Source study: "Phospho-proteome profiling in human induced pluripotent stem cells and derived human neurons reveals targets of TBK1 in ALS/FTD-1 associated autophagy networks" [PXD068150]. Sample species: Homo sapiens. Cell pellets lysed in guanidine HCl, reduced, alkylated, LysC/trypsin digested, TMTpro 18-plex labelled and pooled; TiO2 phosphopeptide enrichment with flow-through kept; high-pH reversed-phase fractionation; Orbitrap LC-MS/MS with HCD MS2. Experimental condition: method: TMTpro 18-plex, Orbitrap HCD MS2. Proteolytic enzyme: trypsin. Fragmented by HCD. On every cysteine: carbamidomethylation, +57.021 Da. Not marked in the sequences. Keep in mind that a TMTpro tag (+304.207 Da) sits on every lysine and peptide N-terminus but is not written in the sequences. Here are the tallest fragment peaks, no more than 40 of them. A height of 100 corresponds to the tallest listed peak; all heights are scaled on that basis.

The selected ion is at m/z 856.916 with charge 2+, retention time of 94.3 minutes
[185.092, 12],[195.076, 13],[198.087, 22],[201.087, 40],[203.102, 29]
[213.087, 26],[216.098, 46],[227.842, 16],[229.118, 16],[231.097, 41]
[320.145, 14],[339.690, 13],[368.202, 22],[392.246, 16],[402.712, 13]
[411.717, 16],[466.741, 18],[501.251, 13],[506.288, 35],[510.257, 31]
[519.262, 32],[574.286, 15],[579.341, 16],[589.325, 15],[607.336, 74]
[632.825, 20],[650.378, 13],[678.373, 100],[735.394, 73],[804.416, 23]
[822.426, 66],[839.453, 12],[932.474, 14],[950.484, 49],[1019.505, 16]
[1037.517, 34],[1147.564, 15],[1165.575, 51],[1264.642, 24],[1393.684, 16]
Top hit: SNTAGSQSQVETEA
Reliability: high, 99%
Formula: C62[13C]7H114N18[15N]2O30
Monoisotopic mass: 1711.8185 Da
Matched intensity: 78%
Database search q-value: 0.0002
Source protein: Peptidyl-prolyl cis-trans isomerase FKBP4 (FKBP4, Q02790)
Taxon: Homo sapiens
Precursor neutral mass: 1711.817 Da
Ions assigned: 320.15 -> y3 | 392.25 -> b1 | 506.29 -> b2 | 607.34 -> b3 | 678.37 -> b4 | 735.39 -> b5 | 822.43 -> b6 | 950.48 -> b7 | 1037.52 -> b8 | 1165.58 -> b9 | 1264.64 -> b10 | 1393.68 -> b11 | 201.09 -> y2-H2O | 589.33 -> b3-H2O | 804.42 -> b6-H2O | 932.47 -> b7-H2O | 1019.51 -> b8-H2O | 1147.56 -> b9-H2O | 579.34 -> a3 | 650.38 -> a4 | 198.09 -> internal-NT-H2O | 203.10 -> internal-ET-CO | 213.09 -> internal-ET-H2O | 216.10 -> internal-NT | 229.12 -> internal-VE | 231.10 -> internal-ET